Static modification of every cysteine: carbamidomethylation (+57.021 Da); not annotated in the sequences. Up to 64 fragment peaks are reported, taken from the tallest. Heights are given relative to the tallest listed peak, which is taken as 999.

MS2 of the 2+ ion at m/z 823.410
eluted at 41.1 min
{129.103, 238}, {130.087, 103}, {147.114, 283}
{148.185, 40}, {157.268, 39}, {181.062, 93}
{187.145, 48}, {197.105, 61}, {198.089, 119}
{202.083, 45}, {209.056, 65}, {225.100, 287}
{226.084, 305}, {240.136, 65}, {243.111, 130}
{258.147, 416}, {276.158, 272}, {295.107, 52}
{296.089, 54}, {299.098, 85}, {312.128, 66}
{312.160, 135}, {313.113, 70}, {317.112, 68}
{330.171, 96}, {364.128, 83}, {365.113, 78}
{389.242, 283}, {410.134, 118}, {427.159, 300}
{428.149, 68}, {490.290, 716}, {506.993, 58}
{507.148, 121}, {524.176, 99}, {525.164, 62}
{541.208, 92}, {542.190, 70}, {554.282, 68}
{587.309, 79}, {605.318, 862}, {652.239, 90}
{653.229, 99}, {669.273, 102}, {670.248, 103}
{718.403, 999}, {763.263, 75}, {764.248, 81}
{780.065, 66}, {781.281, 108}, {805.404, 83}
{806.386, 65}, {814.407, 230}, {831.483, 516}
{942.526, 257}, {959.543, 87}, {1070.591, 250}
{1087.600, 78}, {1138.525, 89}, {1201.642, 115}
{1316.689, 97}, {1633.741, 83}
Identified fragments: y1+ +K 147.114 | y2+ +E 276.158 | y3+ +L 389.242 | y4+ +T 490.290 | y5+ +D 605.318 | y6+ +I 718.403 | y7+ +I 831.483 | y8+ +Q 959.543 | y9+ +Q 1087.600 | y10+ +N 1201.642 | y11+ +N[Deamidated] 1316.689 | b2+ +QN 243.111 | y1-H2O+ 129.103 | y1-NH3+ 130.087 | y2-H2O+ 258.147 | y5-H2O+ 587.309 | y8-NH3+ 942.526 | y9-NH3+ 1070.591 | b2-H2O+ 225.100 | b2-NH3+ 226.084 | b3-H2O+ 312.128 | b3-NH3+ 313.113 | b4-H2O+ 427.159 | b4-NH3+ 428.149 | b5-H2O+ 541.208 | b5-NH3+ 542.190 | b6-H2O+ 669.273 | b6-NH3+ 670.248 | b10-H2O+ 1138.525 | prec-H2O++ 814.407 | NS internal 202.083 | NSN[Deamidated]-H2O internal 299.098 | NSN[Deamidated] internal 317.112 | IDT internal 330.171
Assignment: QNSN[Deamidated]NQQIIDTLEK (95%)
Elemental formula: C67H112N20O28
Calculated monoisotopic mass: 1644.7955 Da
Share of listed intensity explained: 78%
Bonds covered: 12 of 13
Protein match: Dynein regulatory complex protein 10 (IQCD, Q96DY2)
Neutral mass: 1644.805 Da

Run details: The sample comes from Homo sapiens. Digestion was done with trypsin. Fragmented using HCD.